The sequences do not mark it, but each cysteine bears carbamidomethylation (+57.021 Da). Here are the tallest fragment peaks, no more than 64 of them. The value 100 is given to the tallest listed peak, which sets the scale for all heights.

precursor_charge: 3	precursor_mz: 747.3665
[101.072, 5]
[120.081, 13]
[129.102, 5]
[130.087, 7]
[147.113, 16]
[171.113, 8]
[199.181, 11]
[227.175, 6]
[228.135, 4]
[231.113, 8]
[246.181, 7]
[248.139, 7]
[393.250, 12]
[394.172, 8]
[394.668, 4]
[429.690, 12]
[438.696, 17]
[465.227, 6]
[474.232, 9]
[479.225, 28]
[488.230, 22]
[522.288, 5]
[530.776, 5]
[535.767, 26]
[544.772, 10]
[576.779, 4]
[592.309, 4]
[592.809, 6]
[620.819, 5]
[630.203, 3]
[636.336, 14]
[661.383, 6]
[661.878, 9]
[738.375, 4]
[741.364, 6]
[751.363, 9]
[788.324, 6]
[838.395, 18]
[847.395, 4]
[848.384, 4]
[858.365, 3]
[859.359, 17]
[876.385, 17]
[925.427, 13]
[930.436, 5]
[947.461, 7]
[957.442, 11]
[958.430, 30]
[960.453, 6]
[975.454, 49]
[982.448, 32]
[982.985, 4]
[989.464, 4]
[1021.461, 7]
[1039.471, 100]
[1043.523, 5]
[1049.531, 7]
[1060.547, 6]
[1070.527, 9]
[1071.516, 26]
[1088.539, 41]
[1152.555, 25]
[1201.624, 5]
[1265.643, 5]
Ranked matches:
1) QFEERDAVLLGGSSDNEFVK (prob. 99%)
Modifications: none | Elemental formula: C97H150N26O35 | Calculated mass: 2239.0757 Da | Cleavages seen: 14 of 19 | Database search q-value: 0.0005 | Protein: Alkyl hydroperoxide reductase C (BTH_I2092, Q2SWT3) | Stretches of unproven order: Q1-F2, E3-A7
Identified fragments: a1 = 101.072; imm F = 120.081; y1-H2O = 129.102; y1-NH3 = 130.087; y1 = 147.113; internal AV = 171.113; internal LL-CO = 199.181; internal LL = 227.175; internal LGG = 228.135; y2 = 246.181; a2 = 248.139; y3 = 393.250; b6-H2O++ = 394.172; b6-NH3++ = 394.668; b7-H2O++ = 429.690; b7++ = 438.696; b8-H2O++ = 479.225; b8++ = 488.230; y4 = 522.288; b9-H2O++ = 535.767; b9++ = 544.772; y11++ = 576.779; b10-H2O++ = 592.309; b10-H2O++ isotope = 592.809; b11-H2O++ = 620.819; y5 = 636.336; p-H2O+++ = 741.364; y6 = 751.363; b6-NH3 = 788.324; y7 = 838.395; b7-NH3 = 859.359; b7 = 876.385; y8 = 925.427; a8 = 947.461; b8-H2O = 957.442; b8-NH3 = 958.430; b8 = 975.454; y9 = 982.448; y18++ = 982.985; y10-H2O = 1021.461; y10 = 1039.471; a9 = 1060.547; b9-H2O = 1070.527; b9-NH3 = 1071.516; b9 = 1088.539; y11 = 1152.555; b10 = 1201.624; y12 = 1265.643

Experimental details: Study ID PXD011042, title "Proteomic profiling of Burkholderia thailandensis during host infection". The study's record names Homo sapiens and Burkholderia thailandensis. The study applies BONCAT labelling (azidonorleucine incorporated through an engineered methionyl-tRNA synthetase, then biotin click chemistry and streptavidin enrichment) to Burkholderia thailandensis. It profiles the bacterial proteome during infection of A549 human lung epithelial cells and compares it with bacterial monoculture in LB. Input lysates and enriched eluates were analysed, with three biological replicates per condition for the quantitative comparison. Conditions of this sample: extract: total lysate (input); fraction: gel band 9. Peptides were produced with trypsin as the protease. MS used: Q Exactive.